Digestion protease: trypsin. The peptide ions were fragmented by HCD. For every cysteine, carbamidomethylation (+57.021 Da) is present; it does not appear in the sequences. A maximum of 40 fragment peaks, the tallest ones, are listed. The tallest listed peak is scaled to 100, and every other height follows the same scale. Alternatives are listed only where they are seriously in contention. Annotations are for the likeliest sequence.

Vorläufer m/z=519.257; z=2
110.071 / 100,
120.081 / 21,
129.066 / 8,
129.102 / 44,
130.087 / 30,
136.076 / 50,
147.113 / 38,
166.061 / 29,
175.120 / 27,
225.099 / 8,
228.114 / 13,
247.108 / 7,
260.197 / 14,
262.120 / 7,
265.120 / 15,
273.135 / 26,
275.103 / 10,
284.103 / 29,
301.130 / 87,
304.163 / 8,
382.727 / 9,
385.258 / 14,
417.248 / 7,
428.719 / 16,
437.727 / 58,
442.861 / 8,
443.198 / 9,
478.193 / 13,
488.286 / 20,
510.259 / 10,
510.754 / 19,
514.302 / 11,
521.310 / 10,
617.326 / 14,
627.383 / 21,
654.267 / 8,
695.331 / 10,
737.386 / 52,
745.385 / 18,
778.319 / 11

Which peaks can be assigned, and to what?
- 147.113: y1 +K
- 260.197: y2 +I
- 521.310: y4 +FN
- 737.386: y6 +SE
- 437.727: y7^2+ +H
- 301.130: b2 +YH
- 778.319: b6
- 129.102: y1-18
- 130.087: y1-17
- 428.719: y7-18^2+
- 273.135: a2
- 225.099: int. HS
- 262.120: int. FN
- 478.193: int. SEFN
- 110.071: imm. H
- 120.081: imm. F
- 136.076: imm. Y

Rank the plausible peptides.
YHSEFNIK
Match probability: 99%

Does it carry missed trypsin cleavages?
Zero missed sites.

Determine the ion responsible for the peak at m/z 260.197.
The m/z 260.197 peak is y2, meaning the last 2 residues (IK), charge 1+.

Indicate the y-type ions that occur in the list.
y1, y2, y4, y6 and y7.

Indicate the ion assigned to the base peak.
m/z: 110.071 | Ion: imm. H | Description: the immonium ion of histidine